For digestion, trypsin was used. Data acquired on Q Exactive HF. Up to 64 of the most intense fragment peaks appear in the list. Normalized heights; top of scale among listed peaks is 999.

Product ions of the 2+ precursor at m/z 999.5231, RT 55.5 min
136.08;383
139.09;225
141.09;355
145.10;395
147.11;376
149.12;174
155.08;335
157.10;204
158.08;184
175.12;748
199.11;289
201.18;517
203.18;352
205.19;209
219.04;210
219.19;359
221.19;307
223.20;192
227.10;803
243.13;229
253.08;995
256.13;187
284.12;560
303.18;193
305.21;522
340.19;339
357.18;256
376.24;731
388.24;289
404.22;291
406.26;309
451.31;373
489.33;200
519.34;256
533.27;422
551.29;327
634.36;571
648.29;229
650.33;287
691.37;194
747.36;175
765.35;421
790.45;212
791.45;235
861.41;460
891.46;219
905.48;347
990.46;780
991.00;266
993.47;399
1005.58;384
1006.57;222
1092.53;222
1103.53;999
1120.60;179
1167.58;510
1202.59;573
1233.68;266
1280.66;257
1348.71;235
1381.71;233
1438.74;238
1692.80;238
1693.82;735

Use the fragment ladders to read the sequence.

The uncharged mass of the precursor at m/z 999.5231 (2+) is 1997.032 Da.

y ladder, read from the C-terminal end, beginning with water plus a proton (19.018):
y1 175.12: +156.10 = R
y2 303.18: +128.06 = Q
y3 404.22: +101.04 = T
y4 551.29: +147.07 = F
y ion 1005.58: +454.29 = a gap of unknown composition
y ion 1120.60: +115.02 = D
y ion 1233.68: +113.08 = L/I
y ion 1348.71: +115.03 = D
Remainder from the last y ion to MH+: 649.33 = a gap of unknown composition

b series from the N-terminal end, starting value H+ (1.007):
b1 406.26: +405.25 = T with the terminal +304.21
b3 650.33: +244.07 = a gap consistent with D + E, or M(+15.99) + P
b4 765.35: +115.02 = D
b6 993.47: +228.12 = a gap consistent with D + L/I, or E + V
b7 1092.53: +99.06 = V

b 1092.53 plus y 551.29 differs from the neutral mass plus two protons by 355.23 = a gap of unknown composition

What the steps support is [+304.2054]-T<244.07>DLDV<355.23>FTQR; they leave the rest open. L = Leu or Ile.

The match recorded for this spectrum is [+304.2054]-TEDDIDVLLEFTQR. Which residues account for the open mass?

- ED: calculated 244.070, observed 244.07
- LLE: calculated 355.211, observed 355.23
Its calculated mass is 1997.026 Da, and the precursor gives 1997.032.

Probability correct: 99%
Matched peaks: y1 at 175.12; b4 at 765.35; b6 at 993.47; y8 at 1005.58; y4 at 551.29; b1 at 406.26; y3 at 404.22; b3 at 650.33; precursor-NH3²⁺ at 991.00; y10 at 1233.68; y11 at 1348.71; b7 at 1092.53; y2 at 303.18; y9 at 1120.60